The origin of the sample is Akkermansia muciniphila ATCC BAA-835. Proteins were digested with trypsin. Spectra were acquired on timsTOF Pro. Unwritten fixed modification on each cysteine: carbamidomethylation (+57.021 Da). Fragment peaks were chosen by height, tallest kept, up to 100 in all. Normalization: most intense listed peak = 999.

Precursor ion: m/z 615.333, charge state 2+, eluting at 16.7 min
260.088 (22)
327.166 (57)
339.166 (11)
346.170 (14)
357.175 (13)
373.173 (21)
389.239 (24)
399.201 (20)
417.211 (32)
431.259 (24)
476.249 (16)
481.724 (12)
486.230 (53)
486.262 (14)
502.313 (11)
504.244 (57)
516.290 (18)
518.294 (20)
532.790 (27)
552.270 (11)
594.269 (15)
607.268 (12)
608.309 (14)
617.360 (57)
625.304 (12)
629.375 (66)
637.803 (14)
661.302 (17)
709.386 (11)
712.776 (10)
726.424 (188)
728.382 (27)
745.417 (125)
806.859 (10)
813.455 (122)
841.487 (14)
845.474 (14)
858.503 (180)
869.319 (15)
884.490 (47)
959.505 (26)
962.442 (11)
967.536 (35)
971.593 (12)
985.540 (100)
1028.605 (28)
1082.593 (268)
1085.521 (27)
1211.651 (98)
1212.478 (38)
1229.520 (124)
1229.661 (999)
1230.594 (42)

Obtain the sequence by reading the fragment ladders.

Precursor at m/z 615.333 and 2+, hence neutral mass 1228.651 Da.

y-ion ladder, read starting at the C-terminus, from H2O plus a proton (19.018):
y 516.290: +497.272 = a stretch of undetermined residues
y 629.375: +113.085 = L/I
y 726.424: +97.049 = P
y 813.455: +87.031 = S
y 884.490: +71.035 = A
y 985.540: +101.050 = T
y 1082.593: +97.053 = P
MH+ minus the last y ion: 147.07 = F

b fragments, read from the N-terminus, starting with one proton (1.007):
b 417.211: +416.204 = a stretch of undetermined residues
b 504.244: +87.033 = S

Reading, N- to C-terminus: FPTASPL[gap 497.272] (unresolved stretches are given as masses). L = Leu or Ile.

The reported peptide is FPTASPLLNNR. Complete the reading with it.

497.272 Da is LNNR, whose residues add up to 497.271.
The peptide's calculated mass is 1228.656 Da.

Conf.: almost certain
Ion assignments: 1229.66 (prec+); 1082.59 (y_10+); 726.42 (y_6+); 813.46 (y_7+); 985.54 (y_9+); 629.38 (y_5+); 504.24 (b_5+); 486.23 (b_5-H2O+); 884.49 (y_8+); 967.54 (y_9-H2O+); 417.21 (b_4+); 532.79 (y_10-H2O++); 399.20 (b_4-H2O+); 516.29 (y_4+); 476.25 (a_5+); 357.18 (int. PTAS)
Probable co-eluting peptide: SDGIIQVSIGGGK, 2+, precursor 615.84. Ions: 260.09 (b_3+); 373.17 (b_4+); 431.26 (y_5+); 518.29 (y_6+); 617.36 (y_7+); 745.42 (y_8+); 858.50 (y_9+); 1028.61 (y_11+)